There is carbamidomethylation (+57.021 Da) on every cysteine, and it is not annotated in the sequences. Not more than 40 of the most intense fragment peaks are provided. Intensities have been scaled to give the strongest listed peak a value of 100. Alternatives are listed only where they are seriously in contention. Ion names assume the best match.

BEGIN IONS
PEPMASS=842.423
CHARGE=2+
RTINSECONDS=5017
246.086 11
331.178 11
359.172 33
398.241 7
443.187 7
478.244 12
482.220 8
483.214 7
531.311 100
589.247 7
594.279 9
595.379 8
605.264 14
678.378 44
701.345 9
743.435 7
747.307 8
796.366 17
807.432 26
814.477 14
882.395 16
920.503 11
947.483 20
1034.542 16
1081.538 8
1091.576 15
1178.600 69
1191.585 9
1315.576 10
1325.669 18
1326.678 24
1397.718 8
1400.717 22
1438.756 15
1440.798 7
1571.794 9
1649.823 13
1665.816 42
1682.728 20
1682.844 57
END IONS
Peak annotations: 531.311 = y5, 678.378 = y6 +F, 807.432 = y7 +E, 920.503 = y8 +L, 1034.542 = y9 +N, 1091.576 = y10 +G, 1178.600 = y11 +S, 1325.669 = y12 +F, 1438.756 = y13 +I, 359.172 = b3 +MNI, 747.307 = b7-17, 331.178 = a3, 1326.678 = y12+i
Proposed sequence: MNIFSGNLEFPSISK, secure
Mods: none | Calculated monoisotopic mass: 1682.8338 Da | Cleavages seen: 9 of 14 | Neutral mass: 1682.831 Da | Residues the ladder does not order: M1-N2, P11-K15

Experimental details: Protease: trypsin. Analysis was carried out on timsTOF Pro.